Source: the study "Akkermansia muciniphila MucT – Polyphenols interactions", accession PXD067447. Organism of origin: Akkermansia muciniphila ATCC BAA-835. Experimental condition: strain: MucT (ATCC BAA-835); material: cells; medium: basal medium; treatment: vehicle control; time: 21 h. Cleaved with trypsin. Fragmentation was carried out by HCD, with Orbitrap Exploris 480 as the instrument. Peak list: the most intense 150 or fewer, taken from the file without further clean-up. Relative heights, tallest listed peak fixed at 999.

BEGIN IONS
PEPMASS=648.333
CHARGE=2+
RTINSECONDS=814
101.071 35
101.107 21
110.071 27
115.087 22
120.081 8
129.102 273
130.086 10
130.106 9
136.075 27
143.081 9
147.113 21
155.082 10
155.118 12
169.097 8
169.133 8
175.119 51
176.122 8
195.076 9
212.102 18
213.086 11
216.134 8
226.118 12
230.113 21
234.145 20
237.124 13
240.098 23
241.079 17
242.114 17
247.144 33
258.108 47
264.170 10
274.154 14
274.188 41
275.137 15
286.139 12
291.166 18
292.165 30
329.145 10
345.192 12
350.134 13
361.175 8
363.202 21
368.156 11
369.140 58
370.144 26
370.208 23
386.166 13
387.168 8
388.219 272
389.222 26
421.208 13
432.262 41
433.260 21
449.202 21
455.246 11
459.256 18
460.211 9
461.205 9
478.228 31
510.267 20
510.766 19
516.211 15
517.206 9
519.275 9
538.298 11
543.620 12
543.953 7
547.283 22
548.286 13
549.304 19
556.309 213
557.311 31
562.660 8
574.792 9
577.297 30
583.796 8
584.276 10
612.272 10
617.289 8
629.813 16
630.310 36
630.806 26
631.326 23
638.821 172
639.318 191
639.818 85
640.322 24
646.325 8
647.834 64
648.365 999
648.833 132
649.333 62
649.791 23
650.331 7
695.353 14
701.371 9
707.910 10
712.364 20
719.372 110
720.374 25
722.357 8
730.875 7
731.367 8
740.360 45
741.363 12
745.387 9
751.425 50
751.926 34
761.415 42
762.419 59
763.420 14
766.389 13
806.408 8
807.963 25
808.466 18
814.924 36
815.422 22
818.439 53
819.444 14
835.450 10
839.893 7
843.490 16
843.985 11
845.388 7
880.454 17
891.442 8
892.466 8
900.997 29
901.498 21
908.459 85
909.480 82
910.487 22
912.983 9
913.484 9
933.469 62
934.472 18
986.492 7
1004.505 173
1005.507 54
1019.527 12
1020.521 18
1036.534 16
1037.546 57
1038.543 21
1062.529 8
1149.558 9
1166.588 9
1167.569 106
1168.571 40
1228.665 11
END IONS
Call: KYADVYPAPGSK [0.99]
Modifications: none
Monoisotopic mass: 1294.6558 Da
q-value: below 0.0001
Organism: Akkermansia muciniphila
Precursor neutral mass: 1294.651 Da
Fragment matches: 147.113: y1 | 234.145: y2 | 291.166: y3 | 388.219: y4 | 459.256: y5 | 556.309: y6 | 719.372: y7 | 818.439: y8 | 933.469: y9 | 1004.505: y10 | 1167.569: y11 | 292.165: b2 | 363.202: b3 | 478.228: b4 | 577.297: b5 | 740.360: b6 | 908.459: b8 | 1062.529: b10 | 1149.558: b11 | 129.102: y1-H2O | 130.086: y1-NH3 | 216.134: y2-H2O | 370.208: y4-H2O | 538.298: y6-H2O | 986.492: y10-H2O | 274.154: b2-H2O | 275.137: b2-NH3 | 345.192: b3-H2O | 461.205: b4-NH3 | 722.357: b6-H2O | 101.107: a1 | 264.170: a2 | 549.304: a5 | 712.364: a6 | 880.454: a8 | 155.082: int(PG) | 169.097: int(PA) | 226.118: int(APG) | 242.114: int(PGS) | 286.139: int(ADV) | 350.134: int(YAD) | 449.202: int(YADV) | 136.075: immonium Y | 130.106: y1-H2O isotope | 389.222: y4 isotope | 557.311: y6 isotope | 720.374: y7 isotope | 741.363: b6 isotope | 819.444: y8 isotope | 934.472: y9 isotope | 1005.507: y10 isotope | 1168.571: y11 isotope